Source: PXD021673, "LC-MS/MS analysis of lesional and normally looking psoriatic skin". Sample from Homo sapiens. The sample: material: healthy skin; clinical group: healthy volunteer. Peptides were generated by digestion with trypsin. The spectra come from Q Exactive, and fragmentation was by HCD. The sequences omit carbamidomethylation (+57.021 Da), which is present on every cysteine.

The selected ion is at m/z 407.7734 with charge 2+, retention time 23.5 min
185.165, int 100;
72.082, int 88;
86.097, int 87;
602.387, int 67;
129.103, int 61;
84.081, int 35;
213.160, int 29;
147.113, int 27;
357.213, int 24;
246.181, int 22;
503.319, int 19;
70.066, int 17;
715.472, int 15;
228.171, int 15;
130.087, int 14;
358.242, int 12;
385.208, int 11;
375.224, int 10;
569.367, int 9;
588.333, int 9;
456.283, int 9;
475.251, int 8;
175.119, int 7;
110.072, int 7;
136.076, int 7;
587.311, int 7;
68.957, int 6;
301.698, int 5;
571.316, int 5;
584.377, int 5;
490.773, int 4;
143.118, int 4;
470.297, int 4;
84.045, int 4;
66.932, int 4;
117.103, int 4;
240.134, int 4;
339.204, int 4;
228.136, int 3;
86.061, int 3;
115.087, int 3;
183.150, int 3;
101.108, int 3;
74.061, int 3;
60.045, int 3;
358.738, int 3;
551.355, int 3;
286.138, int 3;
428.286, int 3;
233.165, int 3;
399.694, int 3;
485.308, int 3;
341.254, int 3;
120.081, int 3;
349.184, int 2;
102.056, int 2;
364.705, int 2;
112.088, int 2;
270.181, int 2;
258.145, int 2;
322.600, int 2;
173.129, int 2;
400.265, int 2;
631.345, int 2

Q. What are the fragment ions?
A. 185.17 (a2) | 72.08 (Imm-V) | 86.10 (Imm-L/I) | 602.39 (y5) | 129.10 (y1-H2O) | 84.08 (Imm-K-NH3) | 213.16 (b2) | 147.11 (y1) | 357.21 (y3-H2O) | 246.18 (y2) | 503.32 (y4) | 715.47 (y6) | 228.17 (y2-H2O) | 130.09 (y1-NH3) | 358.24 (y6^2) | 375.22 (y3) | 569.37 (b5) | 456.28 (internal VKEV) | 301.70 (y5^2) | 584.38 (y5-H2O) | 470.30 (internal IVKE) | 84.05 (Imm-E-H2O) | 240.13 (internal KE-H2O) | 101.11 (Imm-K) | 551.36 (b5-H2O) | 485.31 (y4-H2O) | 341.25 (internal IVK) | 102.06 (Imm-E) | 258.15 (internal KE)

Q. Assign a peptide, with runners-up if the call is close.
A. VIVKEVK
How sure: near certain, 99%
Alternatives: none

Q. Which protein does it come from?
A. Envoplakin (EVPL, Q92817), residues 1134 to 1140.